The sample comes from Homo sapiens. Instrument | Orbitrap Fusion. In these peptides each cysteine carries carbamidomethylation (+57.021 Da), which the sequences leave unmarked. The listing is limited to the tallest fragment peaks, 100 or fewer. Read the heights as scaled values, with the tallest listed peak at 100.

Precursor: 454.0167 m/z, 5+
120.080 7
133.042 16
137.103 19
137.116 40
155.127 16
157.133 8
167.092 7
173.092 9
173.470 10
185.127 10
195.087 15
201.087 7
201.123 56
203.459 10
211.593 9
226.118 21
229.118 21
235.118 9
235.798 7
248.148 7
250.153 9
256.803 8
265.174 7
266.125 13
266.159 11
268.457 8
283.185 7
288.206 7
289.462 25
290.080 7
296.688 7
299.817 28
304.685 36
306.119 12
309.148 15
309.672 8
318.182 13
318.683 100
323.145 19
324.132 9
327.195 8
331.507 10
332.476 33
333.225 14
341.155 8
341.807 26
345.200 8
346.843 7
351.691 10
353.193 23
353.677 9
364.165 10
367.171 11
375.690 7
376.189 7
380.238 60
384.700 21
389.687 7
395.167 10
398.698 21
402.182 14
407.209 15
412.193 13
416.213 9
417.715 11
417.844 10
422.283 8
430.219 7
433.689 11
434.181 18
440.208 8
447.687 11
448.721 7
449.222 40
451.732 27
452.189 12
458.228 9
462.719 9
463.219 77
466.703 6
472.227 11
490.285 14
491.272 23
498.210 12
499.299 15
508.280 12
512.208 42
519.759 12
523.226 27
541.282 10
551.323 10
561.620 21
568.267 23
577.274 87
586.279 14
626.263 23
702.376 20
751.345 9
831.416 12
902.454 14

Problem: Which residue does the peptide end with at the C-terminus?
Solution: The residue is lysine (K).

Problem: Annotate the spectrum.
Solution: 155.127: y1 | 283.185: y2 | 380.238: y3 | 702.376: y6 | 351.691: y6^2 | 831.416: y7 | 416.213: y7^2 | 902.454: y8 | 451.732: y8^2 | 333.225: b2 | 447.687: b6^2 | 512.208: b7^2 | 341.807: b7^3 | 626.263: b9^2 | 417.844: b9^3 | 137.116: y1-H2O | 265.174: y2-H2O | 266.159: y2-NH3 | 490.285: y4-H2O | 491.272: y4-NH3 | 407.209: y7-H2O^2 | 499.299: b4-H3PO4 | 250.153: b4-H3PO4^2 | 318.683: b5-H3PO4^2 | 398.698: b6-H3PO4^2 | 463.219: b7-H3PO4^2 | 519.759: b8-H3PO4^2 | 577.274: b9-H3PO4^2 | 157.133: int LA-CO | 167.092: int GH-CO | 173.092: int AE-CO | 185.127: int LA | 195.087: int GH | 201.087: int AE | 201.123: int LD-CO | 226.118: int QP | 229.118: int LD | 266.125: int HQ | 290.080: int CE | 306.119: int EGH-H2O | 323.145: int GHQ | 324.132: int EGH | 395.167: int AEGH | 452.189: int EGHQ | 133.042: immonium C(cam)

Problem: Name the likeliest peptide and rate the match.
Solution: R[Label:13C(6)15N(4)]R[Label:13C(6)15N(4)]PS[Phospho]HCELDLAEGHQPQK[Label:13C(6)15N(2)]
Match confidence: 0.99